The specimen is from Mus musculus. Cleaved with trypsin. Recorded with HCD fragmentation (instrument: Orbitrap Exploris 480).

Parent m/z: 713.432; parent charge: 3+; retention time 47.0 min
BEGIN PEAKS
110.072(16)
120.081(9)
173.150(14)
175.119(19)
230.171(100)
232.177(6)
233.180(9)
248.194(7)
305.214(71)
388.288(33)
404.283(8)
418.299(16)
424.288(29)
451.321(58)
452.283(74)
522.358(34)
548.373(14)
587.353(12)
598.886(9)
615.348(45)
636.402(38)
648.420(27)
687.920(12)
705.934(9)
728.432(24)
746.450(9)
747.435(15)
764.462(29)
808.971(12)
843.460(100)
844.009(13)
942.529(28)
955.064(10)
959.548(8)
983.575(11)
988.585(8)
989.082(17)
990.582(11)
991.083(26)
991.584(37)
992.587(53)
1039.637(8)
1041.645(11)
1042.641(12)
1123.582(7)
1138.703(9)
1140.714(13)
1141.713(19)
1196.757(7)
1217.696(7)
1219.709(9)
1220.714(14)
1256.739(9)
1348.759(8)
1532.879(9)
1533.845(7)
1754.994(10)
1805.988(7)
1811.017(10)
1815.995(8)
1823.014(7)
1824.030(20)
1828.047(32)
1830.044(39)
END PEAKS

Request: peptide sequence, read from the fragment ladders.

The 3+ precursor at m/z 713.432 corresponds to a neutral mass of 2137.274 Da.

The y series is read from the C-terminus and starts from water plus a proton (19.018):
y1 451.321: +432.303 = K(+304.21)
y2 522.358: +71.037 = A
y3 636.402: +114.044 = N
y4 764.462: +128.060 = Q
y5 1196.757: +432.295 = K(+304.21)
The gap from the last y ion to the whole peptide (MH+) is 941.52, which corresponds to unidentified residues

b series from the N-terminal end, starting value H+ (1.007):
b1 452.283: +451.276 = F with the terminal +304.21
b2 615.348: +163.065 = Y
b3 728.432: +113.084 = L/I
b4 843.460: +115.028 = D
b5 942.529: +99.069 = V

Sequence matched: [TMTpro]-FYLDVK[TMTpro]QNAK[TMTpro] (theoretical mass 2137.272 Da). The steps do not tell L from I, so the letters chosen there are not shown by the ladders.

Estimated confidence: 0.99
Peak labels: immonium F (120.08), intact tag (305.21), a1 (424.29), y1 (451.32), b1 (452.28), y2 (522.36), a2 (587.35), y5^2 (598.89), b2 (615.35), y3 (636.40), y6^2 (648.42), b6^2 (687.92), y7^2 (705.93), b3 (728.43), y4-18 (746.45), y4-17 (747.44), y4 (764.46), b8^2 (808.97), b4 (843.46), y9^2 (844.01), b5 (942.53), y5 (1196.76)